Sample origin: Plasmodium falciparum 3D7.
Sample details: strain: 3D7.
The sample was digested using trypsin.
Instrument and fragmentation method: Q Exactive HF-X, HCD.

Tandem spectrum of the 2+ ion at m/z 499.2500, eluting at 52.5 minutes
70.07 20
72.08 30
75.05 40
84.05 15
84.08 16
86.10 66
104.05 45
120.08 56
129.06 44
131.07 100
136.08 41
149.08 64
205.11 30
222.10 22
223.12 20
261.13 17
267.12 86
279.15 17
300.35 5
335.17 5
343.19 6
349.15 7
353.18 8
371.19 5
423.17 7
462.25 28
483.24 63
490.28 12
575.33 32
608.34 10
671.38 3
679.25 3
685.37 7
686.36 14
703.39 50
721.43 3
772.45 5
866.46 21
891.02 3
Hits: {"MYQLWTR": 0.99}
Modifications: none
Molecular formula: C46H68N12O11S
Calculated mass: 996.4851 Da
Matched intensity: 41%
Bonds covered: 4 of 6
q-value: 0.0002
Source protein: Plasmodium RESA N-terminal domain-containing protein (PF3D7_0731300, Q8IBE9)
Protein positions: 158-164
Species: Plasmodium falciparum
Stretches of unproven order: W5-R7
Interpreted peaks:
84.05	immonium Q-NH3
86.10	immonium L/I
104.05	immonium M
136.08	immonium Y
267.12	a2
343.19	y5-H2O++
423.17	b3
462.25	y3
575.33	y4
685.37	y5-H2O
686.36	y5-NH3
703.39	y5
866.46	y6